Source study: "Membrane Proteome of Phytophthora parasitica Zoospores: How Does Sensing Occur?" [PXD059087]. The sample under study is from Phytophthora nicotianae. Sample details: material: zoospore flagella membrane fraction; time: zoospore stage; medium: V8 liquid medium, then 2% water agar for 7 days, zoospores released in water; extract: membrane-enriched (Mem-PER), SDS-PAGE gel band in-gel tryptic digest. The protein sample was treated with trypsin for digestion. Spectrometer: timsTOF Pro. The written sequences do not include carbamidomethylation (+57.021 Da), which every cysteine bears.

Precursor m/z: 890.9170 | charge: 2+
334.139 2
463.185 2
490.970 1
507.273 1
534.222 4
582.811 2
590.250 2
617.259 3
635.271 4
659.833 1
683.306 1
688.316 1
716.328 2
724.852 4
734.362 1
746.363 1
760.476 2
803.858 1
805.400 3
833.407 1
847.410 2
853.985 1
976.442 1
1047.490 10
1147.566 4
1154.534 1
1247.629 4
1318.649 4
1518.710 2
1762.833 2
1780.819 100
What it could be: {"DFAEATVAETHEFWK": "99%"}
Modified residues: none; Formula: C82H113N19O26; Calculated mass: 1779.8104 Da; Precursor error: +5.1 ppm; Intensity explained: 84%; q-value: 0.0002; Organism: Phytophthora nicotianae; Precursor neutral mass: 1779.819 Da; Order taken from the database: H11-K15
Marked peaks:
334.139 2 b3
463.185 2 b4
490.970 1 ?
507.273 1 ?
534.222 4 b5
582.811 2 ?
590.250 2 ?
617.259 3 b6-18
635.271 4 b6
659.833 1 y11^2+
683.306 1 ?
688.316 1 ?
716.328 2 b7-18
724.852 4 ?
734.362 1 ?
746.363 1 y5
760.476 2 ?
803.858 1 ?
805.400 3 ?
833.407 1 y14^2+
847.410 2 y6
853.985 1 ?
976.442 1 y7
1047.490 10 y8
1147.566 4 ?
1154.534 1 b11-18
1247.629 4 y10
1318.649 4 y11
1518.710 2 y13
1762.833 2 ?
1780.819 100 precursor